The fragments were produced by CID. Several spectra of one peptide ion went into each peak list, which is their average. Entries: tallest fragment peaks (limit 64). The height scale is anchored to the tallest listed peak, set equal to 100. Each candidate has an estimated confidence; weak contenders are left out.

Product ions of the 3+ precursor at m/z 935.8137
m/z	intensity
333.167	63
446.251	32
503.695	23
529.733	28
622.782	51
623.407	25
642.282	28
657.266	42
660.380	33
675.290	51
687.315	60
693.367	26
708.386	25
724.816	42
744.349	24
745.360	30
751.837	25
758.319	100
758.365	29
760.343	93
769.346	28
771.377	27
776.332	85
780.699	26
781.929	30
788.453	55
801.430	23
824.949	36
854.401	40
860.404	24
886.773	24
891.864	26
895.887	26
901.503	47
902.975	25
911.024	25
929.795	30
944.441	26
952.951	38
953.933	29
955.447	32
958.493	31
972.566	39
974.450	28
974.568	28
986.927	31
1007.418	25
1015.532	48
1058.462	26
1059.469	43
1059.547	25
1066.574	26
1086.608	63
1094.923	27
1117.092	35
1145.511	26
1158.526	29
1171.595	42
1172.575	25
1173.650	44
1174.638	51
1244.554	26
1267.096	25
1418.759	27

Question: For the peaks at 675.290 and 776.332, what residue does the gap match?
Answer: The residue matching the gap of 101.042 is threonine (T), residue mass 101.048.

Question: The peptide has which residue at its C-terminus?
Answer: Residue: lysine (K).

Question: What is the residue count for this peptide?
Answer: The peptide is 28 residues long.

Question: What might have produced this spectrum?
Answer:
- QTSADATTPQGVSFGALSNAIQTILADK (secure)

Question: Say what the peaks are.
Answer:
333.167	y3
446.251	y4
657.266	b7-H2O
660.380	y6
675.290	b7
758.319	b8-H2O
776.332	b8
788.453	y7
824.949	y16^2
901.503	y8
902.975	y18^2
929.795	p-H2O^3
958.493	y19-NH3^2
972.566	y9
1015.532	y20^2
1058.462	b11
1086.608	y10
1173.650	y11
1174.638	y11 isotope
1244.554	b13

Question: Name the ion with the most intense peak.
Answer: m/z: 758.319 | Ion: b8-H2O | Description: the first 8 residues (QTSADATT), charge 1+ after loss of water

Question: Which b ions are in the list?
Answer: b7, b8, b11 and b13.